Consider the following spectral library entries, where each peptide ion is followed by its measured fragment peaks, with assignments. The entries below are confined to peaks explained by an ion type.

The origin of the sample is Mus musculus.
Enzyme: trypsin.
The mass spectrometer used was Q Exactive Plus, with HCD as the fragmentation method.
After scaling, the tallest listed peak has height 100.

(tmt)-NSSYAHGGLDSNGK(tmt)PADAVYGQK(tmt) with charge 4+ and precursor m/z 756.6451
110.071 100 immonium H
136.075 22 immonium Y
195.087 8 HG internal
230.169 56 cleaved tag
252.107 3 HGG internal
284.123 5 PAD internal
344.211 5 b1
355.159 4 PADA internal
376.274 20 y1
445.219 27 b6 2+
473.730 24 b7 2+
500.264 5 b3-H2O
502.241 32 b8 2+
504.332 8 y2
518.274 17 b3
558.782 7 b9 2+
561.353 38 y3
616.298 13 b10 2+
653.341 10 a4
681.337 37 b4
710.689 11 b17 3+
724.421 27 y4
734.364 11 b18 3+
752.373 64 b5
767.388 6 b19 3+
796.461 5 y11 2+
823.482 6 y5
853.477 4 y12 2+
889.430 4 b6
894.519 13 y6
896.994 12 y13 2+
923.969 6 b14 2+
954.511 9 y14 2+
1039.555 5 y16 2+
1059.556 4 y17-NH3 2+
1068.072 16 y17 2+
1101.039 4 b18 2+
1177.635 17 y9
P(correct): 0.99

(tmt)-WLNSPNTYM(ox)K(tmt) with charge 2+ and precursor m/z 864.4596
136.075 5 immonium Y
230.169 100 cleaved tag
376.274 21 y1
388.253 18 a1
416.248 42 b1
459.311 18 y2-CH4SO
501.335 5 a2
523.308 3 y2
529.331 20 b2
615.378 3 a3
622.374 8 y3-CH4SO
643.374 22 b3
702.411 10 a4
712.398 2 b4-H2O
723.420 6 y4-CH4SO
730.405 19 b4
832.460 98 prec-CH4SO 2+
855.954 2 prec-NH3 2+
934.515 20 y6-CH4SO
941.500 5 b6
998.512 5 y6
1014.552 2 a7
1021.548 8 y7-CH4SO
1042.550 4 b7
1135.589 8 y8-CH4SO
1177.616 8 a8
1199.584 3 y8
1205.609 3 b8
1248.672 8 y9-CH4SO
1288.650 2 b9-CH4SO
P(correct): 0.99

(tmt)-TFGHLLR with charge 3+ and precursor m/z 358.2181
110.071 100 immonium H
112.087 3 immonium R-NH3
120.080 21 immonium F
158.092 8 y1-NH3
167.092 4 GH-CO internal
175.118 39 y1
195.087 4 GH internal
199.179 11 LL-CO internal
223.154 5 HL-CO internal
227.174 4 LL internal
230.169 15 cleaved tag
251.149 5 HL internal
269.675 11 y4 2+
271.175 8 y2-NH3
288.201 22 y2
298.185 2 y5 2+
303.221 8 a1
308.170 2 GHL internal
331.216 26 b1
336.685 5 b4 2+
384.259 3 y3-NH3
401.285 42 y3
450.289 7 a2
460.273 2 b2-H2O
478.284 19 b2
507.310 5 a3
535.305 41 b3
538.344 4 y4
595.365 6 y5
644.368 3 a4
672.362 2 b4
742.429 2 y6
P(correct): 0.99

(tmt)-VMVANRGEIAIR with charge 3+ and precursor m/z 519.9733
112.087 8 immonium R-NH3
158.092 24 y1-NH3
175.118 100 y1
230.169 31 cleaved tag
271.175 12 y2-NH3
288.202 10 y2
329.237 12 b1
359.239 30 y3
460.277 16 b2
472.323 9 y4
543.798 17 b8 2+
559.346 12 b3
600.341 9 b9 2+
635.858 16 b10 2+
658.386 12 y6
P(correct): 0.99

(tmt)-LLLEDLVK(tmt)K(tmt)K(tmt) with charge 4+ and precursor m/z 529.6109
230.169 98 cleaved tag
315.258 19 a1
343.253 31 b1
376.274 24 y1
397.289 5 y4 3+
434.985 100 y5 3+
456.337 23 b2
473.326 18 y6 3+
545.897 7 y3 2+
554.035 6 y8 3+
569.421 11 b3
591.730 20 y9 3+
595.430 4 y4 2+
651.970 6 y5 2+
698.462 9 b4
709.484 7 y6 2+
774.006 12 y7 2+
813.488 36 b5
830.549 8 y8 2+
887.085 5 y9 2+
P(correct): 0.99

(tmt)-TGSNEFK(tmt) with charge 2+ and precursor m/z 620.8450
120.081 3 immonium F
230.169 100 cleaved tag
303.221 12 a1
331.216 17 b1
360.242 1 a2
376.274 29 y1
388.237 6 b2
447.275 4 a3
475.268 5 b3
523.342 18 y2
561.317 4 a4
589.311 9 b4
611.843 9 prec-H2O 2+
612.341 11 prec-H2O 2+ isotope
634.375 2 y3-H2O
652.383 5 y3
690.358 8 a5
718.352 15 b5
749.405 1 y4-NH3
766.424 4 y4
837.427 4 a6
853.457 3 y5
865.425 8 b6
910.481 10 y6
P(correct): 0.99